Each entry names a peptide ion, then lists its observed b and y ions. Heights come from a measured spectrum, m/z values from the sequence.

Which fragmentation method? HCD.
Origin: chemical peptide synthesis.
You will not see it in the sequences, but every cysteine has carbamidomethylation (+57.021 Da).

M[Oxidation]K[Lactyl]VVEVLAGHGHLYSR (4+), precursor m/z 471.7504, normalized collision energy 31
- 175.119 (470) y1
- 262.151 (73) y2
- 273.651 (18) b4++
- 290.484 (18) y7+++
- 309.491 (17) y8+++
- 333.170 (72) y9+++
- 338.173 (47) b5++
- 348.159 (200) b2
- 366.693 (24) y6++
- 370.865 (161) y10+++
- 425.214 (222) y3
- 435.222 (181) y7++
- 447.227 (201) b3
- 463.733 (448) y8++
- 499.252 (1000) y9++
- 538.298 (160) y4
- 546.296 (152) b4
- 555.794 (612) y10++
- 605.318 (126) b11++
- 605.328 (126) y11++
- 675.338 (245) b5
- 719.383 (6) y13++
- 732.379 (318) y6
- 774.407 (136) b6
- 869.438 (35) y7
- 887.491 (6) b7
- 926.459 (39) y8

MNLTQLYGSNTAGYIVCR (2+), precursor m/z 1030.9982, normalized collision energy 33
- 175.119 (133) y1
- 246.091 (520) b2
- 335.150 (152) y2
- 359.175 (222) b3
- 434.218 (159) y3
- 460.222 (74) b4
- 547.302 (156) y4
- 588.281 (55) b5
- 701.365 (64) b6
- 710.365 (36) y5
- 767.387 (206) y6
- 838.424 (161) y7
- 864.428 (28) b7
- 939.472 (134) y8
- 1053.515 (137) y9
- 1140.547 (170) y10
- 1197.568 (1000) y11
- 1360.631 (916) y12
- 1473.715 (405) y13
- 1601.774 (166) y14
- 1702.822 (117) y15

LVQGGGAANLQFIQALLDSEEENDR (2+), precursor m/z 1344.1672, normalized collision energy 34
- 175.119 (960) y1
- 341.218 (110) b3
- 404.189 (346) y3
- 533.231 (170) y4
- 662.274 (230) y5
- 768.400 (140) b9
- 791.317 (116) y6
- 878.349 (1000) y7
- 993.376 (336) y8
- 1106.460 (372) y9
- 1219.544 (278) y10
- 1290.581 (473) y11
- 1418.639 (264) y12
- 1678.792 (154) y14

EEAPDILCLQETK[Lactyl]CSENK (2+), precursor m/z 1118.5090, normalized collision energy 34
- 147.113 (510) y1
- 259.092 (922) b2
- 261.156 (855) y2
- 330.130 (418) b3
- 390.198 (269) y3
- 477.230 (1000) y4

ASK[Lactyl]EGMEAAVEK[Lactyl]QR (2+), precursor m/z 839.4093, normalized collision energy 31
- 159.076 (36) b2
- 175.119 (290) y1
- 303.178 (173) y2
- 359.193 (256) b3
- 474.211 (74) b9++
- 488.235 (157) b4
- 503.294 (322) y3
- 545.257 (88) b5
- 567.285 (42) y9++
- 588.266 (8) b11++
- 595.795 (3) y10++
- 632.336 (600) y4
- 676.297 (57) b6
- 731.405 (500) y5
- 760.375 (42) y12++
- 802.442 (622) y6
- 805.340 (42) b7
- 873.479 (822) y7
- 876.377 (60) b8
- 947.414 (35) b9
- 1002.521 (683) y8
- 1133.562 (266) y9
- 1190.583 (1000) y10
- 1319.626 (451) y11
- 1375.641 (2) b12
- 1519.742 (5) y12

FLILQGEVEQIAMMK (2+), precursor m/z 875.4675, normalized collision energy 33
- 147.113 (278) y1
- 261.160 (1000) b2
- 278.153 (112) y2
- 374.244 (358) b3
- 409.194 (102) y3
- 480.231 (190) y4
- 487.328 (37) b4
- 593.315 (99) y5
- 721.374 (104) y6
- 850.416 (135) y7
- 900.519 (81) b8
- 949.485 (99) y8
- 1078.527 (74) y9
- 1135.549 (494) y10
- 1263.607 (179) y11
- 1270.704 (22) b11
- 1376.691 (168) y12
- 1489.775 (52) y13

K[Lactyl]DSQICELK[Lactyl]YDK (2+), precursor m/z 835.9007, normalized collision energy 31
- 147.113 (222) y1
- 262.140 (391) y2
- 316.150 (1000) b2
- 402.681 (7) b6++
- 403.182 (626) b3
- 425.203 (582) y3
- 531.241 (341) b4
- 625.319 (525) y4
- 634.813 (7) y9++
- 644.325 (158) b5
- 735.843 (20) y11++
- 738.403 (266) y5
- 867.446 (233) y6
- 933.398 (4) b7
- 1046.482 (1) b8
- 1268.619 (2) y9

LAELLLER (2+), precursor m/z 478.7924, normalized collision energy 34
- 175.119 (550) y1
- 185.128 (528) b2
- 304.162 (142) y2
- 314.171 (252) b3
- 417.246 (363) y3
- 427.255 (44) b4
- 530.330 (487) y4
- 643.414 (589) y5
- 772.456 (1000) y6
- 843.493 (754) y7